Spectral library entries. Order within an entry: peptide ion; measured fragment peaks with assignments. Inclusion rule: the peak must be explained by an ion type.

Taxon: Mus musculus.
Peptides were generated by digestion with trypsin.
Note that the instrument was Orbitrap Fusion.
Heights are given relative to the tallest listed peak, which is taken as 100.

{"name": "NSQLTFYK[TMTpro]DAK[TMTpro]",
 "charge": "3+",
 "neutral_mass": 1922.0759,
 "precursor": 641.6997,
 "x": [120.081, 174.088, 202.083, 305.215, 312.131, 313.115, 330.142, 443.226, 451.321, 522.359, 535.349, 616.880, 637.386, 690.415, 711.399, 740.938, 797.482],
 "rel_int": [26, 21, 27, 54, 33, 38, 100, 17, 94, 61, 53, 58, 55, 43, 11, 61, 15],
 "label": ["immonium F", "a2+", "b2+", "cleaved tag", "b3-H2O+", "b3-NH3+", "b3+", "b4+", "y1+", "y2+", "y4++", "y5++", "y3+", "y6++", "int YK[TMTpro]D", "y7++", "y8++"]}
Reliability: secure, 99%